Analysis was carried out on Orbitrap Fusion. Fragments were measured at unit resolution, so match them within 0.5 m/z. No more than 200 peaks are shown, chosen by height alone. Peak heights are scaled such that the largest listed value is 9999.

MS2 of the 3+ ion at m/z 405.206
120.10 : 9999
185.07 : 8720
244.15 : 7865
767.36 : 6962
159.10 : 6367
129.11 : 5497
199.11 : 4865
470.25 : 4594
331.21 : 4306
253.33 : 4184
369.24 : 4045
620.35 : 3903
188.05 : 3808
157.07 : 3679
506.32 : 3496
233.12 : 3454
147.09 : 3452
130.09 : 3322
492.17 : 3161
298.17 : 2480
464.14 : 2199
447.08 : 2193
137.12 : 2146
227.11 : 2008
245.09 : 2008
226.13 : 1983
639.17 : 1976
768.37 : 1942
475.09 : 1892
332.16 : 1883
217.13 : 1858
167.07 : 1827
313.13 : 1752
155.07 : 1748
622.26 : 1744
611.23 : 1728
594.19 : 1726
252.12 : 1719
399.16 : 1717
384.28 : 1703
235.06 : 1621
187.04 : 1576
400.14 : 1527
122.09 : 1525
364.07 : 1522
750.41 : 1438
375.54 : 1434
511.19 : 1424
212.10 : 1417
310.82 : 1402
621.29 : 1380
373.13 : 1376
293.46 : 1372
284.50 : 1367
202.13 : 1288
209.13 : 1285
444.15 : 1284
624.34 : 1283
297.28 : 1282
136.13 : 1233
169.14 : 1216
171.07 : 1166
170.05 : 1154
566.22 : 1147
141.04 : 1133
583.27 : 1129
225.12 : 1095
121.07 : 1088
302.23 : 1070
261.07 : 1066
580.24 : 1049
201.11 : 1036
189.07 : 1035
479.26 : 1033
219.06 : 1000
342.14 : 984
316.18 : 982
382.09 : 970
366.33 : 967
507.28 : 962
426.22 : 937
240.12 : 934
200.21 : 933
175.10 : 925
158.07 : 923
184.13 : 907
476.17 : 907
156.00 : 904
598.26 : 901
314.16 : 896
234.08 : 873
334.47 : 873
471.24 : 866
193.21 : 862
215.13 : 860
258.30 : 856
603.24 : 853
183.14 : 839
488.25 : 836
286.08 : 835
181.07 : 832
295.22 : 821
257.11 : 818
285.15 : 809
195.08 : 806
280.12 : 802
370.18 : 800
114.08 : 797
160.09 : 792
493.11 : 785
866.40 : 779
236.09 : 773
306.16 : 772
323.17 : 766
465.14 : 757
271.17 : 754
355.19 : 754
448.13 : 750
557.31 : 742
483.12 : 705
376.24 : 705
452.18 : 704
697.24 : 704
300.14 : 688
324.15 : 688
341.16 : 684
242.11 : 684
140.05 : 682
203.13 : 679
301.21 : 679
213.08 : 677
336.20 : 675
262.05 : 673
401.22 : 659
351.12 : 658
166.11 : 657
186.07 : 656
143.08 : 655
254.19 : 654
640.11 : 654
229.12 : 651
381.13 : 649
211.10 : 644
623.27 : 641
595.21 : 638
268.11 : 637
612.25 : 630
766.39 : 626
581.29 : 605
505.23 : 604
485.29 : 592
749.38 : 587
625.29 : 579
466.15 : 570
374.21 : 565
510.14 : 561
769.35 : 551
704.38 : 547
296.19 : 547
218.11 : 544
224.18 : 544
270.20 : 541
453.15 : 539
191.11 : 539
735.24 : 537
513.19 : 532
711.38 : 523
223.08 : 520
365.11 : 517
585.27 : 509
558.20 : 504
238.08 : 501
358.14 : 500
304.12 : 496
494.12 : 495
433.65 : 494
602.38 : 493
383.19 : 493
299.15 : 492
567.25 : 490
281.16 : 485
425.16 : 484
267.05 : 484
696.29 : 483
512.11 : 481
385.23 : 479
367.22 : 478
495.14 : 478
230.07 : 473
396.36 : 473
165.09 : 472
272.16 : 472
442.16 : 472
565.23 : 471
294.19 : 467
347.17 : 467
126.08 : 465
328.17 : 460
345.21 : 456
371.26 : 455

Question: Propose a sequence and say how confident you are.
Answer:
* MESVFNHAIR[Label:13C(6)15N(4)] (prob. 0.99)

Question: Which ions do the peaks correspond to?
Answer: imm. F (120.10) | y1 (185.07) | y6 (767.36) | y3 (369.24) | y5 (620.35) | y4 (506.32) | a2 (233.12) | y2 (298.17) | b4 (447.08) | y6 iso1 (768.37) | y1-H2O (167.07) | b5 (594.19) | y6++ (384.28) | y5++ (310.82) | y5 iso1 (621.29) | b2 (261.07) | y4 iso1 (507.28) | y4-H2O (488.25) | y2-H2O (280.12) | y3 iso1 (370.18) | y7 (866.40) | b4 iso1 (448.13) | b5 iso1 (595.21)

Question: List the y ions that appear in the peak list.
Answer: y1, y2, y3, y4, y5, y6 and y7.

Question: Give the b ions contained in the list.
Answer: b2, b4 and b5.

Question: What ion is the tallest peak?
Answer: The peak at m/z 120.10 comes from imm. F, that is, the immonium ion of phenylalanine.

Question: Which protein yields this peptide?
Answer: Cytoplasmic FMR1-interacting protein 1 (CYFIP1, Q7L576), residues 468 to 477.